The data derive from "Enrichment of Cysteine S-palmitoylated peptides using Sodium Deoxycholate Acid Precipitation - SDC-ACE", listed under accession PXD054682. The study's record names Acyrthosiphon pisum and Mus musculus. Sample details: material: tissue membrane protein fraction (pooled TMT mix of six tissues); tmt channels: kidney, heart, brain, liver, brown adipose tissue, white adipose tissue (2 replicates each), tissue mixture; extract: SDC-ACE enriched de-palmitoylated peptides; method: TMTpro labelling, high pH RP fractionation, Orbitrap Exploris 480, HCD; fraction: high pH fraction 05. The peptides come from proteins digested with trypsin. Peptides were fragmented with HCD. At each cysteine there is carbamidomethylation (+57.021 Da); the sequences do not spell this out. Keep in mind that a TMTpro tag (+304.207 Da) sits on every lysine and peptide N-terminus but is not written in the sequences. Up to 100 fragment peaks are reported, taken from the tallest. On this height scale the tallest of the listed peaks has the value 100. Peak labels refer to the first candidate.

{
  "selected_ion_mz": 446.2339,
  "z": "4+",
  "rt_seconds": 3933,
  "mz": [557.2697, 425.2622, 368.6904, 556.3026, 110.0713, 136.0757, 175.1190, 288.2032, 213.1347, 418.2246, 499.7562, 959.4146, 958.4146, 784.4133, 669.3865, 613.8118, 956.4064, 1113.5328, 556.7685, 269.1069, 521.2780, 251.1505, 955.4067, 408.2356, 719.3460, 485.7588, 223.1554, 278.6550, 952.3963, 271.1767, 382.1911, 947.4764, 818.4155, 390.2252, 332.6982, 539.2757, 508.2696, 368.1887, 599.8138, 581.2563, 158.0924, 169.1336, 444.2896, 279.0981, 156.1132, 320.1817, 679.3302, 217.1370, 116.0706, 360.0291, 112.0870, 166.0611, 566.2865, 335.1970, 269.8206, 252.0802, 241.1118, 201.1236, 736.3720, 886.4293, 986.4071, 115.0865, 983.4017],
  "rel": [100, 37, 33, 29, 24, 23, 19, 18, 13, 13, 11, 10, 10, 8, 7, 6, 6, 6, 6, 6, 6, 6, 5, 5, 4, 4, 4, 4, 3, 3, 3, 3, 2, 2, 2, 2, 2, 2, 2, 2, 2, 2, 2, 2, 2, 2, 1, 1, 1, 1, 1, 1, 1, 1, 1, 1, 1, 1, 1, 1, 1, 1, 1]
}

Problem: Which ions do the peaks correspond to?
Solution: 557.27 b6 2+, 425.26 y3, 368.69 b3 2+, 556.30 y4, 110.07 imm(H), 136.08 imm(Y), 175.12 y1, 288.20 y2, 213.13 y3 2+, 418.22 b4 2+, 499.76 b5 2+, 784.41 y6, 669.39 y5, 613.81 b7 2+, 1113.53 b6, 269.11 internal MH, 251.15 internal HL, 408.24 y3-NH3, 719.35 b3-NH3, 223.16 internal HL-CO, 278.66 y4 2+, 271.18 y2-NH3, 382.19 internal IMH, 947.48 y7, 818.42 b4-NH3, 539.28 y4-NH3, 158.09 y1-NH3, 279.10 internal YD, 679.33 b8 2+, 112.09 imm(R-NH3), 335.20 y5 2+, 241.11 internal MH-CO, 736.37 b3

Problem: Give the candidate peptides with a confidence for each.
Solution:
- RCDVYDIMHLR: 0.99

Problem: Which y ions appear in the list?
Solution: y1, y2, y3, y4, y5, y6 and y7.

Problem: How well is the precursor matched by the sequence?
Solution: The theoretical value, m/z 446.2332, yields a relative error of +1.5 ppm.

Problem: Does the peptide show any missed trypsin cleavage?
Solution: Missed sites: 1, after R1.

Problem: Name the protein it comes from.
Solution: NADH dehydrogenase [ubiquinone] 1 alpha subcomplex subunit 9, mitochondrial (Ndufa9, Q9DC69, Mus musculus), residues 85 to 95.